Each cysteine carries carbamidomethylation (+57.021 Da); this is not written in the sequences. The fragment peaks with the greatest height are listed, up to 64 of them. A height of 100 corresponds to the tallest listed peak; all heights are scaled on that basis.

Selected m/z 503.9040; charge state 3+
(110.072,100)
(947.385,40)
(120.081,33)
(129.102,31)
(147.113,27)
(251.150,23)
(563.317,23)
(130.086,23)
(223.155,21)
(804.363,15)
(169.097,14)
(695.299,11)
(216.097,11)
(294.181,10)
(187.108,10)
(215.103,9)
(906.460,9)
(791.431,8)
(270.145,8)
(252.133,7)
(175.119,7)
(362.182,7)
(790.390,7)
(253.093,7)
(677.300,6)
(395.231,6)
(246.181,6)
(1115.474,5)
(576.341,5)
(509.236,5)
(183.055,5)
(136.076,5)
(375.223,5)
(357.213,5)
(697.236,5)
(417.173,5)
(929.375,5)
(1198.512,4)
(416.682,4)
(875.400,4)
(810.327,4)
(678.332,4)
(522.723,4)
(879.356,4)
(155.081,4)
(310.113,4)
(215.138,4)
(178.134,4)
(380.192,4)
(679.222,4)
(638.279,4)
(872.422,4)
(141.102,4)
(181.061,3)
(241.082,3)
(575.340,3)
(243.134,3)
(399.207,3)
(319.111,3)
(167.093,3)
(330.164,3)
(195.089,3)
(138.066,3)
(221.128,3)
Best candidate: HLEEEGHDPATFK [0.99]
Mods: none
Precursor mass error: +0.4 ppm
Bonds covered: 11 of 12
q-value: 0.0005
Observed mass: 1508.690 Da
Residues the ladder does not order: H1-L2
Annotated peaks:
m/z 147.11: y1
m/z 294.18: y2
m/z 395.23: y3
m/z 563.32: y5
m/z 872.42: y8
m/z 251.15: b2
m/z 380.19: b3
m/z 509.24: b4
m/z 638.28: b5
m/z 695.30: b6
m/z 416.68: b7²⁺
m/z 947.39: b8
m/z 522.72: b9²⁺
m/z 1115.47: b10
m/z 129.10: y1-H2O
m/z 130.09: y1-NH3
m/z 362.18: b3-H2O
m/z 929.38: b8-H2O
m/z 1198.51: b11-H2O
m/z 223.16: a2
m/z 141.10: internal-PA-CO
m/z 167.09: internal-GH-CO
m/z 169.10: internal-PA
m/z 195.09: internal-GH
m/z 215.14: internal-LE-CO
m/z 243.13: internal-LE
m/z 252.13: internal-PAT-H2O
m/z 253.09: internal-HD
m/z 270.15: internal-PAT
m/z 310.11: internal-GHD
m/z 110.07: immonium H
m/z 120.08: immonium F

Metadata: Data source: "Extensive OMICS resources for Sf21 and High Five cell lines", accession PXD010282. Species in the dataset: Spodoptera frugiperda and Trichoplusia ni. Enzyme: trypsin. Fragment m/z values are singly charged equivalents where a charge could be assigned, and as recorded otherwise.